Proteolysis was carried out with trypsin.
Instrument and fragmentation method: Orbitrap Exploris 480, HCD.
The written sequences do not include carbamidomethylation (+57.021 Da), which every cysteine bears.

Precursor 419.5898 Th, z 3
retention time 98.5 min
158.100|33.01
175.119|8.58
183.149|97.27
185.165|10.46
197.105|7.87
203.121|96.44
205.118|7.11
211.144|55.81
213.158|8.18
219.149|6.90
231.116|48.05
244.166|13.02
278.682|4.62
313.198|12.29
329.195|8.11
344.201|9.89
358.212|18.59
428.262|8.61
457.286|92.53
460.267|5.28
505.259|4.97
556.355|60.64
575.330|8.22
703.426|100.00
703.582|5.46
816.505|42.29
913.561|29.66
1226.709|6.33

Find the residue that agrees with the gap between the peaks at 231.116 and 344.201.
gap=113.085; residue=leucine or isoleucine (L/I); residue mass=113.084

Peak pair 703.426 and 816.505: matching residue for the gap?
The gap amounts to 113.079; the matching residue is leucine or isoleucine (L/I) at residue mass 113.084.

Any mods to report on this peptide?
No reportable modification.

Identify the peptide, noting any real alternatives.
MVIPLFVGRPK (confident)

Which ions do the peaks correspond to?
int. IP-CO = 183.149, int. VI-CO = 185.165, a2 = 203.121, int. IP = 211.144, int. VI = 213.158, b2 = 231.116, y2 = 244.166, y5++ = 278.682, int. VGR = 313.198, b3 = 344.201, int. PLF = 358.212, y4 = 457.286, int. FVGR = 460.267, y5 = 556.355, y6 = 703.426, y7 = 816.505, y8 = 913.561

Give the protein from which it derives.
Lon protease (lon, Q1LM64), residues 28 to 38.

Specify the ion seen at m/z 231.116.
That peak, m/z 231.116, is b2: the first 2 residues (MV), charge 1+.